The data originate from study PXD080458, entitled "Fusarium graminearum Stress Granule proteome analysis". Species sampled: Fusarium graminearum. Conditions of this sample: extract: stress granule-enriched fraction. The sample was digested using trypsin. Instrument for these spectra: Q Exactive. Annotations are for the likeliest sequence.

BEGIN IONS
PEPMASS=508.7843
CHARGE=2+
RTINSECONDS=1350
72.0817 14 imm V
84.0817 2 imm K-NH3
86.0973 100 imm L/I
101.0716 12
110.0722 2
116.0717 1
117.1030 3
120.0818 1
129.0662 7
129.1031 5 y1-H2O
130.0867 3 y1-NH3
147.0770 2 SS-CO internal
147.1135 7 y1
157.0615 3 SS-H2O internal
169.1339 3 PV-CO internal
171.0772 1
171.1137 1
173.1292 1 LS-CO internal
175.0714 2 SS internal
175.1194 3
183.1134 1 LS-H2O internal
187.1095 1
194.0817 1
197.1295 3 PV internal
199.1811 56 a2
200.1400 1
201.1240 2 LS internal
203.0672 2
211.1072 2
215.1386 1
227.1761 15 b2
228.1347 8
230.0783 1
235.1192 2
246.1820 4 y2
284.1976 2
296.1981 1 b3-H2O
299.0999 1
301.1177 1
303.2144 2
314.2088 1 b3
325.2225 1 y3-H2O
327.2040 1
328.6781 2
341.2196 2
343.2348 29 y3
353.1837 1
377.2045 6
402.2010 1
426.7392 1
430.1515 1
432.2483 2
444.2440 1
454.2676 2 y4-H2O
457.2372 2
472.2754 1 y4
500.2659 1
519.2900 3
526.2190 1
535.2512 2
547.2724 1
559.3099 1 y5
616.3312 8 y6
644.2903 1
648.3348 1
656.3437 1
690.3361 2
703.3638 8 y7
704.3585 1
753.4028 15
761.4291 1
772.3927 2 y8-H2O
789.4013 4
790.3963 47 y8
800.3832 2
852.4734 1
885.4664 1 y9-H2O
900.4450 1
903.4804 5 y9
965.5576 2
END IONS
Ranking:
1. LLSSGSEPVK - 99%
Modifications: none | Calculated monoisotopic mass: 1015.5550 Da | Mass error: -0.9 ppm | Share of listed intensity explained: 73% | Source protein: Carbohydrate kinase PfkB domain-containing protein (FUG_LOCUS145566, A0A4U9F837) | Neutral mass: 1015.554 Da